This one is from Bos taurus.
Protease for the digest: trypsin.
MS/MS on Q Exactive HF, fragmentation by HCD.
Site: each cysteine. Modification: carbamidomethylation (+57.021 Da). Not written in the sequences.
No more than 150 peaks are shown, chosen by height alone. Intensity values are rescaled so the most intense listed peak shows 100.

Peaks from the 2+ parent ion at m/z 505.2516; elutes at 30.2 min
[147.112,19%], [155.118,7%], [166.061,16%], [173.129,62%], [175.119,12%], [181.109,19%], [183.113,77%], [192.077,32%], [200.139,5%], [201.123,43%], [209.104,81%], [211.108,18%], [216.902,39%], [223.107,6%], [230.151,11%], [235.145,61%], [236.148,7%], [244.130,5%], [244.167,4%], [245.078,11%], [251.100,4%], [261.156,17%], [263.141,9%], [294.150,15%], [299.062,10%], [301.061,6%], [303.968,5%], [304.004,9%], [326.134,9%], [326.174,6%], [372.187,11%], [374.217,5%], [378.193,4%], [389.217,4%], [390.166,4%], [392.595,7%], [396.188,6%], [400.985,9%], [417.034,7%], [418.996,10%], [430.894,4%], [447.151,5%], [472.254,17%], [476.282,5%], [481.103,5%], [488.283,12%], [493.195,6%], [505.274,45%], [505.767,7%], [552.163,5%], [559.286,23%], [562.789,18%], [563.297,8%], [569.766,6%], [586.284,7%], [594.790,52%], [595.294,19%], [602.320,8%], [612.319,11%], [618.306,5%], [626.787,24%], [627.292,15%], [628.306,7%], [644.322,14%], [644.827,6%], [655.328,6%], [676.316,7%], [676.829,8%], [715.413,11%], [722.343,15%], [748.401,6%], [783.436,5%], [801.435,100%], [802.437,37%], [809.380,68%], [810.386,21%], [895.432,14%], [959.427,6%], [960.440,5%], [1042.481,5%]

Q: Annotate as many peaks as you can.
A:
* 175.12 = y1
* 472.25 = y4
* 559.29 = y5
* 722.34 = y6
* 809.38 = y7
* 201.12 = b2
* 396.19 = y7-H2O²⁺
* 183.11 = b2-H2O
* 173.13 = a2
* 810.39 = y7 M+1

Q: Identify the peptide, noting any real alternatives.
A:
1. SLSYSPAER, probability 99%

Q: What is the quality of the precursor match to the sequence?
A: The error is +1.0 ppm, given a calculated m/z of 505.2511.

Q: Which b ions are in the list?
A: b2.